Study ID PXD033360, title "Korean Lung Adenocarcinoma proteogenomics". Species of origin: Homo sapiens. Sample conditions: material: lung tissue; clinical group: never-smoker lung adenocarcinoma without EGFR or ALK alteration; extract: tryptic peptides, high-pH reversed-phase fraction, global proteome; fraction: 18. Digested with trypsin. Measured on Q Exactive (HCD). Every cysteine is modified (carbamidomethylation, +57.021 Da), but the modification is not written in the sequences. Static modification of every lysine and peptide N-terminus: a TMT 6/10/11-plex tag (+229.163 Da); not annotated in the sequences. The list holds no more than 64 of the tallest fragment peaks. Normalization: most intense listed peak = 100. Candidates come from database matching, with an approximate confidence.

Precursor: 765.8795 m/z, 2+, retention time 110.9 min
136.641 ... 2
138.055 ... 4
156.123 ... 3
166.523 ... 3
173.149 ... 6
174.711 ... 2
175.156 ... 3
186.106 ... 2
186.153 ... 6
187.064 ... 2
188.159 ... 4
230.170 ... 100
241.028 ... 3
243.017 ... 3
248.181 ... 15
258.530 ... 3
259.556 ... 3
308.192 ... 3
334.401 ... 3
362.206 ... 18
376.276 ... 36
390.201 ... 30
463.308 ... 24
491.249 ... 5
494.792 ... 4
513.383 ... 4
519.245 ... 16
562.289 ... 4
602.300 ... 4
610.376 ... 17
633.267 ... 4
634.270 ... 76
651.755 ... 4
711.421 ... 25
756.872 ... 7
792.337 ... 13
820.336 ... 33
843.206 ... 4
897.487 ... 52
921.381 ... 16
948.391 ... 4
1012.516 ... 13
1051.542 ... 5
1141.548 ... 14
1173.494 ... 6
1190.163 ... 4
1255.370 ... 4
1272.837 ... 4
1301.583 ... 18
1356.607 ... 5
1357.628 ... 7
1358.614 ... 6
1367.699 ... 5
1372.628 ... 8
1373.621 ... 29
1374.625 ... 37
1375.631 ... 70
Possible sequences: {"CEDGETFSK": "very strong, 99%"}
Elemental formula: C59[13C]8H105N13[15N]2O23S; Theoretical neutral mass: 1529.7438 Da; Bonds covered: 7 of 8; Protein: CCN family member 1 (CCN1, O00622); Location: 337-345; Measured neutral mass: 1529.744 Da
Assigned peaks:
intact tag: 230.170
a1: 362.206
y1: 376.276
b1: 390.201
y2: 463.308
a2: 491.249
b2: 519.245
y3: 610.376
b3: 634.270
y4: 711.421
prec-18^2+: 756.872
a5: 792.337
b5: 820.336
y6: 897.487
b6: 921.381
y7: 1012.516
y8: 1141.548